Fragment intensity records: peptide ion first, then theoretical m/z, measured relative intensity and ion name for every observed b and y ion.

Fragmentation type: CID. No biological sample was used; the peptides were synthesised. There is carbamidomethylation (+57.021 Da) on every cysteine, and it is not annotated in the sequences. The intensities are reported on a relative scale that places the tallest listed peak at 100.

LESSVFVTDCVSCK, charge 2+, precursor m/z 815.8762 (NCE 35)
1115.486 (100) (y9)
869.349 (66) (y7)
968.418 (38) (y8)
768.302 (31) (y6)
394.175 (22) (y3)
694.813 (18) (y12++)
762.403 (15) (b7)
653.275 (14) (y5)
516.266 (13) (b5)
1237.577 (10) (b11)
1388.618 (10) (y12)
1214.554 (9) (y10)
663.335 (7) (b6)
978.478 (6) (b9)
307.143 (5) (y2)
330.166 (5) (b3)
493.244 (5) (y4)
1301.586 (5) (y11)
243.134 (4) (b2)
759.334 (4) (y13++)
863.451 (4) (b8)
558.247 (3) (y9++)
1138.509 (3) (b10)
1324.609 (3) (b12)
1484.640 (3) (b13)
417.198 (2) (b4)
651.297 (2) (y11++)

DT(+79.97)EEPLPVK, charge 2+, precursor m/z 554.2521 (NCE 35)
343.234 (100) (y3)
765.270 (36) (b6)
682.413 (19) (y6)
496.739 (16) (y8++)
456.318 (14) (y4)
811.456 (10) (y7)
961.391 (7) (b8)
297.048 (5) (b2)
426.091 (5) (b3)
246.181 (1) (y2)
862.323 (1) (b7)

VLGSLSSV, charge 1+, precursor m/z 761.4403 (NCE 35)
470.297 (100) (b5)
644.361 (62) (b7)
549.288 (54) (y6)
557.329 (41) (b6)
357.213 (30) (b4)
662.372 (16) (y7)
405.234 (14) (y4)
492.266 (13) (y5)
292.150 (7) (y3)
270.181 (5) (b3)

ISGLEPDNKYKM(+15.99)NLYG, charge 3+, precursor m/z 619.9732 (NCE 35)
829.398 (100) (y14++)
872.914 (59) (y15++)
810.409 (46) (b14++)
679.824 (31) (y11++)
744.345 (24) (y12++)
573.784 (10) (y9++)
500.271 (6) (b5)
800.887 (6) (y13++)
201.123 (4) (b2)
239.103 (4) (y2)
753.867 (4) (b13++)
891.940 (4) (b15++)
258.145 (2) (b3)
371.229 (2) (b4)
712.351 (2) (b7)
826.394 (1) (b8)

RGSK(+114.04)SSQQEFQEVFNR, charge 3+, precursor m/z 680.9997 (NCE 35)
664.341 (100) (y5)
436.230 (83) (y3)
792.400 (83) (y6)
625.300 (81) (b10++)
535.299 (78) (y4)
939.468 (74) (y7)
543.300 (52) (b4)
551.765 (45) (b9++)
753.850 (34) (b12++)
803.384 (31) (b13++)
876.919 (31) (b14++)
662.818 (30) (y10++)
845.422 (29) (b7)
1068.511 (28) (y8)
487.244 (26) (b8++)
470.238 (17) (y7++)
598.788 (17) (y9++)
630.332 (15) (b5)
933.940 (15) (b15++)
1102.524 (15) (b9)
289.162 (14) (y2)
689.329 (12) (b11++)
717.364 (12) (b6)
423.215 (11) (b7++)
973.481 (11) (b8)
1196.569 (9) (y9)
359.186 (7) (b6++)
396.704 (7) (y6++)
1249.592 (6) (b10)
272.154 (5) (b4++)
301.162 (5) (b3)
870.919 (3) (y13++)
914.435 (3) (y14++)
706.334 (2) (y11++)
942.945 (2) (y15++)
214.130 (1) (b2)
315.670 (1) (b5++)
332.674 (1) (y5++)
749.850 (1) (y12++)

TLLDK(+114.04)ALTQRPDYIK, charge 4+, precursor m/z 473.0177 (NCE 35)
558.977 (100) (y13+++)
510.777 (32) (y8++)
567.319 (17) (y9++)
215.139 (10) (b2)
435.258 (7) (b7++)
378.716 (6) (b6++)
460.253 (6) (y7++)
482.940 (4) (y11+++)
596.672 (4) (y14+++)
602.838 (4) (y10++)
443.250 (3) (b4)
521.283 (3) (y12+++)
756.425 (3) (b6)
328.223 (1) (b3)
340.854 (1) (y8+++)
343.198 (1) (b5++)
396.224 (1) (y6++)
423.260 (1) (y3)

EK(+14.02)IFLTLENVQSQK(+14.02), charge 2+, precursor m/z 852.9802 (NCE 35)
1060.563 (100) (y9)
1320.716 (68) (y11)
788.459 (52) (y13++)
959.516 (49) (y8)
1173.647 (49) (y10)
717.389 (30) (y6)
645.397 (29) (b5)
1433.800 (29) (y12)
846.432 (28) (y7)
988.571 (21) (b8)
385.245 (20) (b3)
532.313 (16) (b4)
1329.741 (15) (b11)
746.445 (13) (b6)
504.278 (12) (y4)
272.160 (9) (b2)
376.219 (9) (y3)
1201.683 (8) (b10)
603.346 (7) (y5)
1102.614 (7) (b9)
1544.832 (5) (b13)
551.811 (4) (b9++)
601.345 (4) (b10++)
1416.773 (4) (b12)
289.187 (3) (y2)
587.327 (3) (y10++)
708.890 (2) (b12++)
859.529 (2) (b7)
430.268 (1) (b7++)
660.862 (1) (y11++)
665.374 (1) (b11++)
772.920 (1) (b13++)